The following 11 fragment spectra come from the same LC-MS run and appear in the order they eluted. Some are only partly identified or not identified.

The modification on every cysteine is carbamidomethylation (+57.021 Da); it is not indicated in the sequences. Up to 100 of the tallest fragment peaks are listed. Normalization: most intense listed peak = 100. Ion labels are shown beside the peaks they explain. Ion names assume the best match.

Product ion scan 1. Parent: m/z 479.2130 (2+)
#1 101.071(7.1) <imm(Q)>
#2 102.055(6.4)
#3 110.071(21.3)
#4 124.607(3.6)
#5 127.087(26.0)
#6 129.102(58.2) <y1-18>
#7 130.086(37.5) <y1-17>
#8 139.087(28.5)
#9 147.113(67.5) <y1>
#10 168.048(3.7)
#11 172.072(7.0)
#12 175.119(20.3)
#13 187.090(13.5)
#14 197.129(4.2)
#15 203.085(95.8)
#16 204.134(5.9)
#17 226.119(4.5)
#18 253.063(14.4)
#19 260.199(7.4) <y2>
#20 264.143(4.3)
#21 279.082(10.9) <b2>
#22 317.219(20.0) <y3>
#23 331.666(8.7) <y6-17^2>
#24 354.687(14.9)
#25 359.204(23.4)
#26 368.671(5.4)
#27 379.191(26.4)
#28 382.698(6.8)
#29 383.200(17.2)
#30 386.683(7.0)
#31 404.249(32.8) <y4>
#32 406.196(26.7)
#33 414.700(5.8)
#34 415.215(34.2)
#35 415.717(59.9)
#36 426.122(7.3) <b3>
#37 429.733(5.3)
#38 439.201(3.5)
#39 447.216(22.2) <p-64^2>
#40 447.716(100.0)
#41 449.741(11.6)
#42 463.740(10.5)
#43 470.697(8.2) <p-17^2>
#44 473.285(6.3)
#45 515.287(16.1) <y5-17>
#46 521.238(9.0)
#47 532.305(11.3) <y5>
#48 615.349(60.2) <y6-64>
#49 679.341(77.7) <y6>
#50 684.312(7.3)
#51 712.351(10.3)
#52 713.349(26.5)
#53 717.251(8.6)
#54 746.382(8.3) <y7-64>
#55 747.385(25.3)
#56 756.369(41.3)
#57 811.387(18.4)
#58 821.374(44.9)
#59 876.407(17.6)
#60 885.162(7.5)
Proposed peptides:
#1 M[Oxidation]MM[Oxidation]QSGLK 75%
#2 MM[Oxidation]M[Oxidation]QSGLK 25%

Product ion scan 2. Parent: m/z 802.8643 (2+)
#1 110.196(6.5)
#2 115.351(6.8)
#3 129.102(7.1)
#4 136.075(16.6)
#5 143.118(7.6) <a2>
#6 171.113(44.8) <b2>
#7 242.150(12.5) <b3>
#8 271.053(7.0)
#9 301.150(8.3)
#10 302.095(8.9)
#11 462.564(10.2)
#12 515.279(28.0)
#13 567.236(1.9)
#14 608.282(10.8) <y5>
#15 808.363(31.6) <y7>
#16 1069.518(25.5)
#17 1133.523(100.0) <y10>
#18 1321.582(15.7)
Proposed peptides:
#1 GLADDPEVEATNM[Oxidation]AR 90%

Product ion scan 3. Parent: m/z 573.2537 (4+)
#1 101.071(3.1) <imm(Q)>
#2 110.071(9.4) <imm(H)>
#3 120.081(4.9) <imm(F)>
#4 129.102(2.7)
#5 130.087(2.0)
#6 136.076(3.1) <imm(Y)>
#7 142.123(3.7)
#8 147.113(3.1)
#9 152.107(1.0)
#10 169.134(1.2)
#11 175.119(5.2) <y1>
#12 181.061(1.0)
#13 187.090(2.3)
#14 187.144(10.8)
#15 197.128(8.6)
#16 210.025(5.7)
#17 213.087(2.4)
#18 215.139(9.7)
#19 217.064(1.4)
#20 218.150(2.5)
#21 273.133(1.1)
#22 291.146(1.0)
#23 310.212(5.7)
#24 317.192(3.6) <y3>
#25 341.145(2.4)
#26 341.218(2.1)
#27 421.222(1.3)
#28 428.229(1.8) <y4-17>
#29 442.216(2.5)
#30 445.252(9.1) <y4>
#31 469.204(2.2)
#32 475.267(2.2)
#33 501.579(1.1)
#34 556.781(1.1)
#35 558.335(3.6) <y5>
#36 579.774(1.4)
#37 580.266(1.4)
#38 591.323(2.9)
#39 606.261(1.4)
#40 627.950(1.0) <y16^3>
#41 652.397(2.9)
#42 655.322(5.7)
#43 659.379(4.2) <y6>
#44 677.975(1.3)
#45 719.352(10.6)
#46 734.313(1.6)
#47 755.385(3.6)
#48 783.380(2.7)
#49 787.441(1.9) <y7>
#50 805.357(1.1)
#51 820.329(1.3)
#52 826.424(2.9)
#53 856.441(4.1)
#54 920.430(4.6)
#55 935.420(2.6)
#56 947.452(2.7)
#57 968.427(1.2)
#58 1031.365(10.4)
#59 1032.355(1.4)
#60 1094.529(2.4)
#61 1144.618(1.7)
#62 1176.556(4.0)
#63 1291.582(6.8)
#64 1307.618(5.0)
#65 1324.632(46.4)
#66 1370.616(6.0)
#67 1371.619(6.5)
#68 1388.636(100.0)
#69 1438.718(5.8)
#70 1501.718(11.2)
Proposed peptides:
#1 M[Oxidation]NFSHGSHEYHCQTIQAAR 90%

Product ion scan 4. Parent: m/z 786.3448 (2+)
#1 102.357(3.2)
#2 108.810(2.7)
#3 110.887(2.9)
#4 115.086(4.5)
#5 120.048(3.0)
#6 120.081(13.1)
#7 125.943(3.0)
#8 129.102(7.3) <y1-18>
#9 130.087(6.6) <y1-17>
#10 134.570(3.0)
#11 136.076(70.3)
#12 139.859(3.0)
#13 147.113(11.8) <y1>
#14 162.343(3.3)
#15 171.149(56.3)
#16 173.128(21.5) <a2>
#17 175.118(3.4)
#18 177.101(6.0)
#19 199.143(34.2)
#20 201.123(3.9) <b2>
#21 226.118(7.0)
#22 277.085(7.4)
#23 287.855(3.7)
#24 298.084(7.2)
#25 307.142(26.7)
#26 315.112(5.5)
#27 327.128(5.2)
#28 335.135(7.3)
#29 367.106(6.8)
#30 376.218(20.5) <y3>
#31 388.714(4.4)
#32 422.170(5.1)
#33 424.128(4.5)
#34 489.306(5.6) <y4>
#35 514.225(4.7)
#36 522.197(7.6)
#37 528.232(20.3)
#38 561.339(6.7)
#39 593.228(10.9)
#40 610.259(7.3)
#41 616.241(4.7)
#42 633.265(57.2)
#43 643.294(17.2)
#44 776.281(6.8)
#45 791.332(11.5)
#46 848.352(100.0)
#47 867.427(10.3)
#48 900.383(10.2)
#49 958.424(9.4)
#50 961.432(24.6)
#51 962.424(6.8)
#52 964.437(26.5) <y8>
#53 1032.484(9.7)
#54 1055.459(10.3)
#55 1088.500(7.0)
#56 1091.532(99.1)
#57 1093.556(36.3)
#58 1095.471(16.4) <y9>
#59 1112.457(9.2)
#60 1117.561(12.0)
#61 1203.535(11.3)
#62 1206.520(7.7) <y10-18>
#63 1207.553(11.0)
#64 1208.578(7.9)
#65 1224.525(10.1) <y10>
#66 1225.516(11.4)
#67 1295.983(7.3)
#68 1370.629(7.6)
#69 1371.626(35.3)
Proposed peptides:
#1 SLM[Oxidation]EMDCEALTQK 90%
Probably mixed in: GFYGNALGGTPNDCK (2+, m/z 785.85): y2 (307.142), y3 (422.170), b6 (610.259), y5 (633.265), y7 (791.332), y8 (848.352), y12 (1203.535)

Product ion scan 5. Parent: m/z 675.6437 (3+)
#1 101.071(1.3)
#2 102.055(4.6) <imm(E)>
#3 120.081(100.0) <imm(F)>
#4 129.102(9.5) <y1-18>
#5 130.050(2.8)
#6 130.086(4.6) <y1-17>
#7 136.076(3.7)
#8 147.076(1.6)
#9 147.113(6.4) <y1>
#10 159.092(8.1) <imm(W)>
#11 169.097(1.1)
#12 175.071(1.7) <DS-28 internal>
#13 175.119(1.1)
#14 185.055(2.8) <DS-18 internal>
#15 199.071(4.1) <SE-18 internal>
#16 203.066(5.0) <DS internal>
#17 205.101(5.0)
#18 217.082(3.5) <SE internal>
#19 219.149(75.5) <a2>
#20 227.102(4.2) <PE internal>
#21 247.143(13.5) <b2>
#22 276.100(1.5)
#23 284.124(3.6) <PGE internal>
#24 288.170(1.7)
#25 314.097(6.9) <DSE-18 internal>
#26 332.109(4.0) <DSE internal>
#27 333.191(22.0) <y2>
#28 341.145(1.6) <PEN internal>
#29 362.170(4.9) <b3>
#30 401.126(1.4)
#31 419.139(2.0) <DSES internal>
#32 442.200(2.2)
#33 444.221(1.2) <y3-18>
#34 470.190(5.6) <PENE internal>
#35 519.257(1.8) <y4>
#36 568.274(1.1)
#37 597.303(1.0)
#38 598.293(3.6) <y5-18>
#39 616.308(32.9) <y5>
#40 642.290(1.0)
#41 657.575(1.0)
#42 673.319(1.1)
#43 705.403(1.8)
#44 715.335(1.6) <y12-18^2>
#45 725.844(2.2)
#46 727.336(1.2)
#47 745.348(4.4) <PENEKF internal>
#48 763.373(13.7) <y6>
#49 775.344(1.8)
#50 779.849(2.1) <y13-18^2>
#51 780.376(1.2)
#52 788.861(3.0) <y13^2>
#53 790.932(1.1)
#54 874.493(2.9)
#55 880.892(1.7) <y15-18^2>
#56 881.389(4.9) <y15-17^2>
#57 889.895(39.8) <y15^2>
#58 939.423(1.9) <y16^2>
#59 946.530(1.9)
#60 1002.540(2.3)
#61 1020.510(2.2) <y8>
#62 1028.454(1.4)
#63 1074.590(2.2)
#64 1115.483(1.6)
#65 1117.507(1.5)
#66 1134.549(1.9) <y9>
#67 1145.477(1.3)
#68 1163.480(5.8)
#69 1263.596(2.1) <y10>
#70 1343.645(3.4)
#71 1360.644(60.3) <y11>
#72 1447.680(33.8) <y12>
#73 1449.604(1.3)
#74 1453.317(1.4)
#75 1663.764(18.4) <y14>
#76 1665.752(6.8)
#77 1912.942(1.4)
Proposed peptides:
#1 FVDSESPENEKFPGEWK 99%

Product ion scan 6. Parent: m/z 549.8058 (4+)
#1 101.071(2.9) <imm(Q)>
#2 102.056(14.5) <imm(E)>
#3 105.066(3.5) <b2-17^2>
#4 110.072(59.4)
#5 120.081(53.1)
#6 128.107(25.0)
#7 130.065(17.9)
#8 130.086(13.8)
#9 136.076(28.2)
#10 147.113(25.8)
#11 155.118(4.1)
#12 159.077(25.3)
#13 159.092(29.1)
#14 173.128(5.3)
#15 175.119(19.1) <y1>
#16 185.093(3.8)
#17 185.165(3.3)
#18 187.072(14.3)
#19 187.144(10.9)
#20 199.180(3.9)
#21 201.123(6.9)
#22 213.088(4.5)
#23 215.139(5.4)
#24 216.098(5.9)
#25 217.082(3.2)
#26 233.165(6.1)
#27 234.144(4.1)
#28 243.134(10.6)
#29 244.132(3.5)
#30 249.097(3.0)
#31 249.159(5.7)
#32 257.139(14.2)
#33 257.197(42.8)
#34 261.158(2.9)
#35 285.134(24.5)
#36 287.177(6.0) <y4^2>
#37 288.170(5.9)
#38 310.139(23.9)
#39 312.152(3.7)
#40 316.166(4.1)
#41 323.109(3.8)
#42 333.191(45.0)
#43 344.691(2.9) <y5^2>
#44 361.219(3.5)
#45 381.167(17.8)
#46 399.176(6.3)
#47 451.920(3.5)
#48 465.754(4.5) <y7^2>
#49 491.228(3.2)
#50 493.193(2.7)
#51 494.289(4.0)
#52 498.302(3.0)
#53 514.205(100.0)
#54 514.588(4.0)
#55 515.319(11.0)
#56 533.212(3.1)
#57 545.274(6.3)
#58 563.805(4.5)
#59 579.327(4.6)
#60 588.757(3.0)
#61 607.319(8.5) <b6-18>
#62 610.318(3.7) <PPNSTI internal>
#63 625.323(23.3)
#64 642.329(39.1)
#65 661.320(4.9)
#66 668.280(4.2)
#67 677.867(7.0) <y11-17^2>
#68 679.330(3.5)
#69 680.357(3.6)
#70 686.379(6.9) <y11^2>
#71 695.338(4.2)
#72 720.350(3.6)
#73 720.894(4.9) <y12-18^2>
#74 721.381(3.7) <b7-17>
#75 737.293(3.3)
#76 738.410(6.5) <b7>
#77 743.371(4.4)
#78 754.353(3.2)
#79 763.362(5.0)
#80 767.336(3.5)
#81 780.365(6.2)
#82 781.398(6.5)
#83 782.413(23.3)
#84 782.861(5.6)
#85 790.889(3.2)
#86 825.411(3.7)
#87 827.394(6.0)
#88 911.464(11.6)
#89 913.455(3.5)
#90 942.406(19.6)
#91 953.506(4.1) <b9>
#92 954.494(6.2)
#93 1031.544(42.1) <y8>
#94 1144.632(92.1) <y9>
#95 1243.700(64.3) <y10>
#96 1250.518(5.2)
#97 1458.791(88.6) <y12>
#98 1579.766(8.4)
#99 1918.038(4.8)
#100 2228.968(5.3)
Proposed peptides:
#1 KPPNSTISQVLTIEDELRR 99%
Probably mixed in: HFNDPGSELEHWTPPDWK (4+, m/z 548.75): y1 (147.113), b2 (285.134), y2 (333.191), b3 (399.176), b4 (514.205), y4 (545.274), b6 (668.280), y6 (743.371)

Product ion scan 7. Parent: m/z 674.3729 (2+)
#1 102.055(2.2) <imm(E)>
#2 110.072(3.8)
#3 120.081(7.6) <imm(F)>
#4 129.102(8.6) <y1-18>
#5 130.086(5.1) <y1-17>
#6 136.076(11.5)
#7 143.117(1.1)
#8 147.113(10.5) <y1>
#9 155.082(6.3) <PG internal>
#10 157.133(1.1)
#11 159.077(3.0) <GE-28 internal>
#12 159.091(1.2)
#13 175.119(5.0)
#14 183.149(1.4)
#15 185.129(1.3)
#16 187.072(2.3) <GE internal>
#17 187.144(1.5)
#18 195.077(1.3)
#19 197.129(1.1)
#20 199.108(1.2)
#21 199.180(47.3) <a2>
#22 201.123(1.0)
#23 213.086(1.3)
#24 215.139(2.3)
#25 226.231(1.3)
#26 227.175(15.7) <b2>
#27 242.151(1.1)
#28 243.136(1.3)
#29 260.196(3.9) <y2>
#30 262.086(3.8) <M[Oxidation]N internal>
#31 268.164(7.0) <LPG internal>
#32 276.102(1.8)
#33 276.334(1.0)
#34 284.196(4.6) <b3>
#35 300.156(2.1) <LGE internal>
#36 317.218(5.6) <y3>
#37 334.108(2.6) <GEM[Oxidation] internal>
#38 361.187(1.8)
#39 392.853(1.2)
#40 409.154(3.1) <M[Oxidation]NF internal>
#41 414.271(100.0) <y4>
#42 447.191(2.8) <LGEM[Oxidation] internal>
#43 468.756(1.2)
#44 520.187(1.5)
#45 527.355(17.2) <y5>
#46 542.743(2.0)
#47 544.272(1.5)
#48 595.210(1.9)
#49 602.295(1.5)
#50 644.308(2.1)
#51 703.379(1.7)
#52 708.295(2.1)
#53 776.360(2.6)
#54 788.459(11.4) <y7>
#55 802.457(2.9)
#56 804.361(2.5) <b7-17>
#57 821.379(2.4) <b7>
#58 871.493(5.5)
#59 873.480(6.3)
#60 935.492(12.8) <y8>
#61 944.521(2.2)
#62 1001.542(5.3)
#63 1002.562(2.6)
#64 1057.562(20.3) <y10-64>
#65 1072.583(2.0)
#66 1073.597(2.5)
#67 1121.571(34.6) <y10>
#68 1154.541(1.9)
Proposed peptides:
#1 LLGEM[Oxidation]NFLPGLK 99%

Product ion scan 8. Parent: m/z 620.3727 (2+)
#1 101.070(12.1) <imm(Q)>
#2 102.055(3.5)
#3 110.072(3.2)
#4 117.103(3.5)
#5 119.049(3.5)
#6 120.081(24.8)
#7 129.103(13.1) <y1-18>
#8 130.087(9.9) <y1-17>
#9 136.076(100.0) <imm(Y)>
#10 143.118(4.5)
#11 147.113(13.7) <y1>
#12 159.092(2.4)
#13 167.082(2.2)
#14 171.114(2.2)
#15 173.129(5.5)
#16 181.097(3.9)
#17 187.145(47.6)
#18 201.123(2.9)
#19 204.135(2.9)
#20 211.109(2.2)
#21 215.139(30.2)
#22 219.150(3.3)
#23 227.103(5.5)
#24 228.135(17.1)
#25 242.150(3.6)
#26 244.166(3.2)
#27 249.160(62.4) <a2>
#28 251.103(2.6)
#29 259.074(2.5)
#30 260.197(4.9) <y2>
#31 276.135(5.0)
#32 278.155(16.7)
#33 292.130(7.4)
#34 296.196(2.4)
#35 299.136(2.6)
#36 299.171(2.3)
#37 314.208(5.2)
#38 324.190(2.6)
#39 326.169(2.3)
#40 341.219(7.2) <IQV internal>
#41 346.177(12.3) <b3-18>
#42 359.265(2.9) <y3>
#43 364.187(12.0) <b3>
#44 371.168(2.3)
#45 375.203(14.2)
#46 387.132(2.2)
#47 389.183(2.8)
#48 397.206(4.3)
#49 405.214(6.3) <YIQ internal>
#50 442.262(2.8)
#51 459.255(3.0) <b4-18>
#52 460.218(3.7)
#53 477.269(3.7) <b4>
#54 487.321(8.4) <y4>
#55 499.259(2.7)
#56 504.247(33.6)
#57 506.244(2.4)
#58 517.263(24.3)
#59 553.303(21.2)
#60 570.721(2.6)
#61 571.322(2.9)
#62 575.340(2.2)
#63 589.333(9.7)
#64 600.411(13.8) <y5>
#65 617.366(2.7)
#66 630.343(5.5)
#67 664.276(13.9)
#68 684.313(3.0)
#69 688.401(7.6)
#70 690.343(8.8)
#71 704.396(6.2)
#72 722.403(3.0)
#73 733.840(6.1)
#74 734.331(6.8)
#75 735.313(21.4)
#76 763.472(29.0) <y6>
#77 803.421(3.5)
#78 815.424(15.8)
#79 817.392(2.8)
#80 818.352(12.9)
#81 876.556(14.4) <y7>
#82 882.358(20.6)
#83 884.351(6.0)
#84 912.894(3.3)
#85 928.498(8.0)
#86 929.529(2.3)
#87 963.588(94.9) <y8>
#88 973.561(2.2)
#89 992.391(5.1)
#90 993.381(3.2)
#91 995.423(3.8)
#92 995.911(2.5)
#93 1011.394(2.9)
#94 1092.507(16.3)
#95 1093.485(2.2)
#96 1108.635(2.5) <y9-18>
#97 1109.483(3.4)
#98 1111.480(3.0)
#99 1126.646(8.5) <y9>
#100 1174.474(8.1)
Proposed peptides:
#1 LYSLYIQVLK 99%
Probably mixed in: TLVQFVYQM[Oxidation]ACPEMK (3+, m/z 620.96): b2 (215.139), y2 (278.155), b3 (314.208), y4 (504.247), b5 (589.333), y5 (664.276), b6 (688.401), y6 (735.313), y7 (882.358)

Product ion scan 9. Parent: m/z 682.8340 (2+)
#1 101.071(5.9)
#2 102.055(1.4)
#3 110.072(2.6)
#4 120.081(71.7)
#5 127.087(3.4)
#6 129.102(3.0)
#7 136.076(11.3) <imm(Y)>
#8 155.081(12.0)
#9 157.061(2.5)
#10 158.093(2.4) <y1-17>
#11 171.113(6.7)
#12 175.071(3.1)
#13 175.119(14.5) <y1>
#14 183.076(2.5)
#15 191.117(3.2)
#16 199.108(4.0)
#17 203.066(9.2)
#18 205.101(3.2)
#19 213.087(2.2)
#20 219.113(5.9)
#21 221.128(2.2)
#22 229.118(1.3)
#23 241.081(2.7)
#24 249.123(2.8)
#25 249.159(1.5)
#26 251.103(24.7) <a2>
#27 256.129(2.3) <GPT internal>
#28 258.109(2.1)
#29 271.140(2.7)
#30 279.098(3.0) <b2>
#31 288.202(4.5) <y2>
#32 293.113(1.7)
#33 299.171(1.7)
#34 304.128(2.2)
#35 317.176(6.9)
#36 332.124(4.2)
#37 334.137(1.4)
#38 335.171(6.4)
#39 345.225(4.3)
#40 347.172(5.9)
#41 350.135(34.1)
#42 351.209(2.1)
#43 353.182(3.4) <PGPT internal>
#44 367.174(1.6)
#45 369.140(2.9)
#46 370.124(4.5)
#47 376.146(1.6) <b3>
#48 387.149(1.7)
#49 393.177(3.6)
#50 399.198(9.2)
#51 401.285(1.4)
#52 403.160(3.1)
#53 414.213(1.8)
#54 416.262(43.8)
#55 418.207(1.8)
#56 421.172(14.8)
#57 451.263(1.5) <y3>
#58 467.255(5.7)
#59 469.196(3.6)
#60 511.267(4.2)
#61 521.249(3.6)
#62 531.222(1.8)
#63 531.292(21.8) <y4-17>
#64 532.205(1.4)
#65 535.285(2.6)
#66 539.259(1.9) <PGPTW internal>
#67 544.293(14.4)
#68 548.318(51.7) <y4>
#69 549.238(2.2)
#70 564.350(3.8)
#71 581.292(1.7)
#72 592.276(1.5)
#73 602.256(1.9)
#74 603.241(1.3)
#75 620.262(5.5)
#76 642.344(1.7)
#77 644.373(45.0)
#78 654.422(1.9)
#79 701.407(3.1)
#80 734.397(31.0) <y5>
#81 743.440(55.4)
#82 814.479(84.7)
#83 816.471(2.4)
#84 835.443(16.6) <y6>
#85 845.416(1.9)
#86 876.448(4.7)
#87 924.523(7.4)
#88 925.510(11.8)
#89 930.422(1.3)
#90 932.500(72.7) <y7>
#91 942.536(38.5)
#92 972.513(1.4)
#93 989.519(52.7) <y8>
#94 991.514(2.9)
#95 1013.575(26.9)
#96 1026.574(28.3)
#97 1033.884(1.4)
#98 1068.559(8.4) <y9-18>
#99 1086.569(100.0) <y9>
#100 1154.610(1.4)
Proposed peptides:
#1 DYPGPTWPYLR 99%
Probably mixed in: SDFAQAVIDAGLR (2+, m/z 681.85): b2 (203.066), y3 (345.225), b3 (350.135), y4 (416.262), b4 (421.172), b6 (620.262), y6 (644.373), y7 (743.440), y8 (814.479), y9 (942.536), y10 (1013.575)

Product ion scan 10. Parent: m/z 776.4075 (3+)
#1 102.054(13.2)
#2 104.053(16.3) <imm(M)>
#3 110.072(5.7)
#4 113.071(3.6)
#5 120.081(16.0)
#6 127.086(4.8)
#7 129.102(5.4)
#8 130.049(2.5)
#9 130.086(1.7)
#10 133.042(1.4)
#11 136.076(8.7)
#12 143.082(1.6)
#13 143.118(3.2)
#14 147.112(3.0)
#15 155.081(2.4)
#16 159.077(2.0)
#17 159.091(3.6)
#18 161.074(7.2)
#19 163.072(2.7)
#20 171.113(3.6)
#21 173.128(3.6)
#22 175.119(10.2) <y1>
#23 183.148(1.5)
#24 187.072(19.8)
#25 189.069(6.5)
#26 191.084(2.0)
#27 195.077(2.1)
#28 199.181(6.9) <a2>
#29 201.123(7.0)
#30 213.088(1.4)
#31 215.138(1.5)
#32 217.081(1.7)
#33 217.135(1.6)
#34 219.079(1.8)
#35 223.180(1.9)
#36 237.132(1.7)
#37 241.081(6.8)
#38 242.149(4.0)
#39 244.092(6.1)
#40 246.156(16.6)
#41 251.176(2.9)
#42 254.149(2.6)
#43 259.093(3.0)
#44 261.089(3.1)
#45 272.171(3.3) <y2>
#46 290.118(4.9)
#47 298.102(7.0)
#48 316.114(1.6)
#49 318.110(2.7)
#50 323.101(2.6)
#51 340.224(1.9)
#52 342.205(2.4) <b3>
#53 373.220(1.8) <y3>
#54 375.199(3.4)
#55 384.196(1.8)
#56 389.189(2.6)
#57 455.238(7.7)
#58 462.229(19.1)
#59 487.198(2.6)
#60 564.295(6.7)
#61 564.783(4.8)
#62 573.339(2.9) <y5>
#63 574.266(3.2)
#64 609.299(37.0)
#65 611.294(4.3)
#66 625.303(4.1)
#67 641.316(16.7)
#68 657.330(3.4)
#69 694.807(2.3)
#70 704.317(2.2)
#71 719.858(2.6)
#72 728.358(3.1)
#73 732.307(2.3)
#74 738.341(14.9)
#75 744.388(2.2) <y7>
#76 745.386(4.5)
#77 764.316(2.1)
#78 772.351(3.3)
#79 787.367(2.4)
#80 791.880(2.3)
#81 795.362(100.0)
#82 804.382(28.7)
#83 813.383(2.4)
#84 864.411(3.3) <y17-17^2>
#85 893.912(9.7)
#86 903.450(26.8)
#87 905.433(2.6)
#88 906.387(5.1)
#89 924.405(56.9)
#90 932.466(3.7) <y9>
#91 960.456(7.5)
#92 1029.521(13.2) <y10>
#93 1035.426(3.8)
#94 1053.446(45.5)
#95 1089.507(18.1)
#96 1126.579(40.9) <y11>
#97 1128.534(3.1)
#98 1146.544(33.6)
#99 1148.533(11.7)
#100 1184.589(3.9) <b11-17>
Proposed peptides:
#1 LIDLQMIVAM[Oxidation]GPPSTGNTVTPR 50%
#2 LIDLQM[Oxidation]IVAMGPPSTGNTVTPR 40%
Probably mixed in: AFVHWYVGEGMEEGEFSEAR (3+, m/z 777.34): y2 (246.156), y3 (375.199), b4 (455.238), y4 (462.229), y5 (609.299), b5 (641.316), y6 (738.341), y7 (795.362), b6 (804.382), b7 (903.450), y8 (924.405), y9 (1053.446), b9 (1089.507)

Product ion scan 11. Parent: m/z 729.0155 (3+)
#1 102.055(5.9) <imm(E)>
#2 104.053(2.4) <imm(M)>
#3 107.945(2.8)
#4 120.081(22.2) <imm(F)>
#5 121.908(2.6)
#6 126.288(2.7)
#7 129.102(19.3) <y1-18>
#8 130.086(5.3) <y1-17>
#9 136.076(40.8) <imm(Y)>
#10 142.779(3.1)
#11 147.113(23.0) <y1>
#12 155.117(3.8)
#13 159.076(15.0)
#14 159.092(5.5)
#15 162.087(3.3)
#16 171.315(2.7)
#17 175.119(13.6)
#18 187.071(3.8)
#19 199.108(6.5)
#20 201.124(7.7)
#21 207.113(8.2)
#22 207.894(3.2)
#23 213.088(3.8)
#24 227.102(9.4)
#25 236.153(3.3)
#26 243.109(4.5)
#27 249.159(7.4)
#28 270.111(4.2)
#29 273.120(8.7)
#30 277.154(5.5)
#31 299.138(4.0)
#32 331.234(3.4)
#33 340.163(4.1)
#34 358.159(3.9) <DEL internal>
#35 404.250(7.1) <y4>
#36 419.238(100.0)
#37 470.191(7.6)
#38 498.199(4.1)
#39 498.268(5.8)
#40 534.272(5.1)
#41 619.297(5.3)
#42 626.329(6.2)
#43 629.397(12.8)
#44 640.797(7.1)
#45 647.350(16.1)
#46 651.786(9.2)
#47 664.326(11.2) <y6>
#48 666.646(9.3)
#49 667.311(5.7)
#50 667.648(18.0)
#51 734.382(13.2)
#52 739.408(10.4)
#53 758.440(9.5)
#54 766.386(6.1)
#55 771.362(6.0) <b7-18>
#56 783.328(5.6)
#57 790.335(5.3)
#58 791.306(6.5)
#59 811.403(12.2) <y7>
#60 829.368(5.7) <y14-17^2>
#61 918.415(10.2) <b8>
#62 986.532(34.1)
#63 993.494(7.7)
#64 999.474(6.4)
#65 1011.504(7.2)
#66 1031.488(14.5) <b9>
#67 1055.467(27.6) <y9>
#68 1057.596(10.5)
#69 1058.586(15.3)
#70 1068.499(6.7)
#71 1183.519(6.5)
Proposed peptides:
#1 VKGPEYDELVDEFMESAVK 90%
Probably mixed in: AAGGQIAGISGQLADLEAQVALK (3+, m/z 727.74): y3 (331.234), b6 (498.268), y6 (629.397), b9 (739.408), y7 (758.440)

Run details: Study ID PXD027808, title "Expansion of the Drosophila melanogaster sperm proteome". The sample is from Drosophila melanogaster. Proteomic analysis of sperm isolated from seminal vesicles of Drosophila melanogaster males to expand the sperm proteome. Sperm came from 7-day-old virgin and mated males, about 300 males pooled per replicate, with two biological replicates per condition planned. The sample: strain: w1118; material: sperm from seminal vesicles; time: 7 days old; medium: cornmeal medium. Enzyme: trypsin. Spectra from Q Exactive.